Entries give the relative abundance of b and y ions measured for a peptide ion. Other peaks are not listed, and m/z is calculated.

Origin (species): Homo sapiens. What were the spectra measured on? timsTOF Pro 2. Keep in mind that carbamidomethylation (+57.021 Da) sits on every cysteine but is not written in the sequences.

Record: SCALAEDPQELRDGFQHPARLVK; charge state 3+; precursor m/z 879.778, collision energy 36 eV
-----
248.070 ... 85 b2
319.107 ... 21 b3
432.191 ... 68 b4
503.228 ... 15 b5
576.835 ... 87 y10++
747.298 ... 55 b7
946.018 ... 80 y16++
977.939 ... 100 b17++
1003.532 ... 48 y17++
1103.572 ... 73 y19++
1160.114 ... 49 y20++
1195.632 ... 57 y21++
-----

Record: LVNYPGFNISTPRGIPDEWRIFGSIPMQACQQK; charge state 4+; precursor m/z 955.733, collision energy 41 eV
-----
213.160 ... 72 b2
327.203 ... 86 b3
490.266 ... 44 b4
587.319 ... 28 b5
832.424 ... 67 y14++
905.452 ... 29 b8
1047.498 ... 54 y17++
1079.042 ... 100 b19++
1105.568 ... 46 b10
1190.566 ... 35 y10
-----

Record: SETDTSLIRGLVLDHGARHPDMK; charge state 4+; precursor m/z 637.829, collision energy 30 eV
-----
217.082 ... 57 b2
278.153 ... 66 y2
318.130 ... 69 b3
433.157 ... 78 b4
490.233 ... 35 y4
524.759 ... 100 y9++
582.272 ... 93 y10++
627.292 ... 64 y5
638.814 ... 94 y11++
773.401 ... 88 y14++
851.452 ... 26 y15++
907.994 ... 75 y16++
911.452 ... 42 y8
961.508 ... 60 b18++
1030.038 ... 99 b19++
1060.527 ... 32 b10
1163.537 ... 77 y10
-----

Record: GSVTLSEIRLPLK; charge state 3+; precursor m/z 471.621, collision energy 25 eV
-----
345.177 ... 16 b4
478.300 ... 38 y8++
534.842 ... 44 y9++
585.366 ... 100 y10++
626.435 ... 36 y5
634.900 ... 23 y11++
678.417 ... 31 y12++
739.519 ... 28 y6
868.561 ... 13 y7
955.594 ... 19 y8
1068.678 ... 13 y9
-----

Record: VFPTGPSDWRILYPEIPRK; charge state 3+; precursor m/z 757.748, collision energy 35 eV
-----
370.227 ... 88 y6++
513.351 ... 79 y4
642.393 ... 39 y5
686.351 ... 73 b7
735.933 ... 96 y11++
739.446 ... 100 y6
793.446 ... 21 y12++
801.378 ... 39 b8
836.962 ... 82 y13++
885.489 ... 53 y14++
902.509 ... 44 y7
913.999 ... 34 y15++
964.523 ... 53 y16++
1013.049 ... 66 y17++
1086.584 ... 49 y18++
-----

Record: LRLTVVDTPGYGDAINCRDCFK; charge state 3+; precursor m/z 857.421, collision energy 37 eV
-----
454.212 ... 38 y3
583.393 ... 31 b5
592.271 ... 84 y9++
694.364 ... 36 b13++
797.488 ... 64 b7
836.864 ... 71 y14++
887.388 ... 62 y15++
898.536 ... 70 b8
944.901 ... 65 y16++
999.414 ... 56 y7
1001.512 ... 100 b18++
1112.498 ... 68 y8
1151.036 ... 33 y20++
1212.575 ... 41 b21++
1387.722 ... 73 b13
-----

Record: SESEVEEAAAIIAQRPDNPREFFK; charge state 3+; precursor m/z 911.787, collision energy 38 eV
-----
217.082 ... 27 b2
304.114 ... 32 b3
433.157 ... 22 b4
469.248 ... 22 y7++
532.225 ... 20 b5
653.339 ... 7 y10++
661.268 ... 46 b6
717.368 ... 4 y11++
752.886 ... 37 y12++
790.310 ... 17 b7
809.428 ... 23 y13++
823.446 ... 9 y6
841.423 ... 23 b16++
861.347 ... 15 b8
865.970 ... 29 y14++
901.489 ... 19 y15++
932.384 ... 24 b9
937.008 ... 23 y16++
937.489 ... 20 y7
972.526 ... 30 y17++
1003.421 ... 12 b10
1037.047 ... 28 y18++
1101.569 ... 100 y19++
1116.505 ... 19 b11
1149.569 ... 10 y9
1151.103 ... 35 y20++
1215.624 ... 25 y21++
1259.140 ... 20 y22++
1294.125 ... 23 b23++
-----

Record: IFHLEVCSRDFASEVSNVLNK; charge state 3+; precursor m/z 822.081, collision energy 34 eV
-----
398.219 ... 59 b3
511.303 ... 62 b4
571.792 ... 62 b9++
587.351 ... 55 y5
629.306 ... 53 b10++
640.345 ... 68 b5
674.383 ... 68 y6
702.840 ... 71 b11++
738.359 ... 47 b12++
773.452 ... 32 y7
781.875 ... 50 b13++
783.400 ... 83 y14++
863.415 ... 72 y15++
895.930 ... 50 b15++
912.949 ... 51 y16++
977.470 ... 64 y17++
989.526 ... 36 y9
1034.012 ... 84 y18++
1102.542 ... 41 y19++
1102.544 ... 100 b19++
1159.565 ... 52 b20++
-----